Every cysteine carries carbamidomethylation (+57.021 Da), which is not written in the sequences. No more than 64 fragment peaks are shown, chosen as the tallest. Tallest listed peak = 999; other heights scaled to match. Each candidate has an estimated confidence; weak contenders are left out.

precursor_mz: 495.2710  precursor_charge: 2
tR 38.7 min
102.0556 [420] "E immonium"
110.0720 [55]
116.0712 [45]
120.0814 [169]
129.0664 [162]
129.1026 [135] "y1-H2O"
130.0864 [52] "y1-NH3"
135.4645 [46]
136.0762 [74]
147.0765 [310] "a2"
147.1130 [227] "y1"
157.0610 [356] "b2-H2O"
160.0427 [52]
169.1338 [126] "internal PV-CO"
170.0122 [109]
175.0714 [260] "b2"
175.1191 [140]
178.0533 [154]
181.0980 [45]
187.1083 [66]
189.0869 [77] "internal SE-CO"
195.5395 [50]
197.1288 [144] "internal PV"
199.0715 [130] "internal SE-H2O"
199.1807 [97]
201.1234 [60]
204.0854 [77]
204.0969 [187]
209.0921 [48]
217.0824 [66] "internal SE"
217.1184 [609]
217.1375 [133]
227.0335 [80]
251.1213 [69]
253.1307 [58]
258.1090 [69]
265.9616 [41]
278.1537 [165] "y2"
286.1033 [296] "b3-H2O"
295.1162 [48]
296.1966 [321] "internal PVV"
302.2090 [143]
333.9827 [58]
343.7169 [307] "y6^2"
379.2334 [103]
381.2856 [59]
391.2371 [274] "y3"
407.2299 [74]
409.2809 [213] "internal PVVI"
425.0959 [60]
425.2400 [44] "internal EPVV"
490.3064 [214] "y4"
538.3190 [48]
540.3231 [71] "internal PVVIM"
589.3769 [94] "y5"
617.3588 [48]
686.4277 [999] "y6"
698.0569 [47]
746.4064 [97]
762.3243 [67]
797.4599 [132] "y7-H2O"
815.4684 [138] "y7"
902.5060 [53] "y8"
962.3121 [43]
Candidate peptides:
- SSEPVVIMK (confidence 99%)
Elemental formula: C43H76N10O14S
Calculated mass: 988.5263 Da
Precursor error: +1.1 ppm
Bond coverage: 8 of 8
Protein: Proliferation marker protein Ki-67 (MKI67, P46013)
Protein positions: 3041-3049
Protein's organism: Homo sapiens
Residues whose order the peaks leave open: none

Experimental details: Taxonomy: Homo sapiens. Conditions of this sample: strain: NB4; material: cells; genotype: BirA* ligase only (control); extract: neutravidin pulldown of biotinylated proteins; method: BioID, label-free DDA, Q Exactive HF-X. For digestion, trypsin was used. Dissociation method: HCD.